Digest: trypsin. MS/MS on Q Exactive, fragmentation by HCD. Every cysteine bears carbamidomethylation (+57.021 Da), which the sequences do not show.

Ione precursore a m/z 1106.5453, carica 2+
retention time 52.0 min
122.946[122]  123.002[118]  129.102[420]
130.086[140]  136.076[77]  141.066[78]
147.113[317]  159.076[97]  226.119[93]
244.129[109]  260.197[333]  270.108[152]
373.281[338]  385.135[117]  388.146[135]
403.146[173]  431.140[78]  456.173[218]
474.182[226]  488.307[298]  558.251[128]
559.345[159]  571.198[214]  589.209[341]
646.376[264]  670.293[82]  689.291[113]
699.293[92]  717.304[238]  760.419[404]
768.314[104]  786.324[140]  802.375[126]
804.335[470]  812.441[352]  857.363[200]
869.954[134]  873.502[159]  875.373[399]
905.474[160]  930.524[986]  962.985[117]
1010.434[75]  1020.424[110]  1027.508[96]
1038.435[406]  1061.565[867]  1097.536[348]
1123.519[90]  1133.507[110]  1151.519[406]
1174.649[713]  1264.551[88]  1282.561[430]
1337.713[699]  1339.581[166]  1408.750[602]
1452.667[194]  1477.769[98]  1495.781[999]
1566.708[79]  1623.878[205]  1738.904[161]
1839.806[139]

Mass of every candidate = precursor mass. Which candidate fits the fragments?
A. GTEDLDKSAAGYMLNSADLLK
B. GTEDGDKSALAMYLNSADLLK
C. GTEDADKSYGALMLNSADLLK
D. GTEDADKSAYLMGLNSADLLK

Candidate D: GTEDADKSAYLMGLNSADLLK. Series b and y, matched ions: 18 for A, 18 for B, 28 for C and 36 for D.

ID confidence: 0.99
Explained peaks:
147.113 y1
260.197 y2
373.281 y3
488.307 y4
559.345 y5
646.376 y6
760.419 y7
873.502 y8
930.524 y9
1061.565 y10
1174.649 y11
1337.713 y12
1408.750 y13
1495.781 y14
1623.878 y15
812.441 y15++
1738.904 y16
869.954 y16++
905.474 y17++
962.985 y18++
1027.508 y19++
159.076 b2
403.146 b4
474.182 b5
589.209 b6
717.304 b7
804.335 b8
875.373 b9
1038.435 b10
1151.519 b11
1282.561 b12
1339.581 b13
670.293 b13++
1452.667 b14
1566.708 b15
1839.806 b18
129.102 y1-H2O
130.086 y1-NH3
1477.769 y14-H2O
141.066 b2-H2O
270.108 b3-H2O
385.135 b4-H2O
456.173 b5-H2O
571.198 b6-H2O
699.293 b7-H2O
786.324 b8-H2O
857.363 b9-H2O
1020.424 b10-H2O
1133.507 b11-H2O
1264.551 b12-H2O
1123.519 a11
1097.536 p-H2O++
244.129 int DK
388.146 int NSAD
431.140 int EDAD
136.076 immonium Y